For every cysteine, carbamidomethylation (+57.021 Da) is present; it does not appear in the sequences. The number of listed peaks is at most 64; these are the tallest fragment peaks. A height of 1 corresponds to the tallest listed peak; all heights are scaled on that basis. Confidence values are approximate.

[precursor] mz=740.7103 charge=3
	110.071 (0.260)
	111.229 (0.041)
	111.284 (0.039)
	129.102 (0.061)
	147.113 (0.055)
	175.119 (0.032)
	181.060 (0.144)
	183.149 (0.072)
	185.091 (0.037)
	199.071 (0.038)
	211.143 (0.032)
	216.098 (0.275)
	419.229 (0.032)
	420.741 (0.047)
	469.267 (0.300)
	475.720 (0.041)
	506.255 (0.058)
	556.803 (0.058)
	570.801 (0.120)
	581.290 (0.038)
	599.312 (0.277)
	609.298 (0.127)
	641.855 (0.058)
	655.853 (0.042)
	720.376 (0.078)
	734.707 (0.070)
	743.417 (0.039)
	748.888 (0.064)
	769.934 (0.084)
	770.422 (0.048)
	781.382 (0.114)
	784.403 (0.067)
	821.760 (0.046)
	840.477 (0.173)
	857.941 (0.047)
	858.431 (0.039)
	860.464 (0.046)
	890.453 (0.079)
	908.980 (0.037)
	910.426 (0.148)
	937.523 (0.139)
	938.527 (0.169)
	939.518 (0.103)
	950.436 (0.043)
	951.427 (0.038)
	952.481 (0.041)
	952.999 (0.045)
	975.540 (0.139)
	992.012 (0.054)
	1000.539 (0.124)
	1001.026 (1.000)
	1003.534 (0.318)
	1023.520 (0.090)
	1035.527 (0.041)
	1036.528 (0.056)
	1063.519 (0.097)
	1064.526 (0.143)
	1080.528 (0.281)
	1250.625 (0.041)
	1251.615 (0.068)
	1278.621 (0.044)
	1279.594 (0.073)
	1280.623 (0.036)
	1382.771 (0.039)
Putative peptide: WRYPSLSLHGIEGAFSGSGAK (prob. 99%)
Modified residues: none
Elemental formula: C101H150N28O29
Calculated monoisotopic mass: 2219.1124 Da
Precursor error: -1.5 ppm
Bond coverage: 12 of 20
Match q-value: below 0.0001
Order taken from the database: W1-Y3, P4-S7, G17-A20
Matched peaks: 1003.534: b8, 1080.528: y12, 599.312: b10++, 216.098: int(SGA), 110.071: immonium H, 910.426: y10, 975.540: a8, 609.298: y13++, 570.801: b9++, 781.382: y9, 1023.520: y11, 890.453: b7, 720.376: b12++, 734.707: precursor-H2O+++, 784.403: b14++, 748.888: b13++, 129.102: y1-H2O, 506.255: b3, 147.113: y1, 857.941: b15++, 655.853: b11++, 419.229: y5

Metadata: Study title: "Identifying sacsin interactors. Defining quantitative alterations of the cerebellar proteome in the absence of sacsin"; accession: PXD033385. Species in the dataset: Homo sapiens and Mus musculus. Sample details: strain: C57BL/6; material: cerebellum; genotype: wild type; extract: whole tissue lysate (8 M urea); method: Orbitrap Exploris 480. The enzyme used for digestion was trypsin. Ion dissociation was performed by HCD.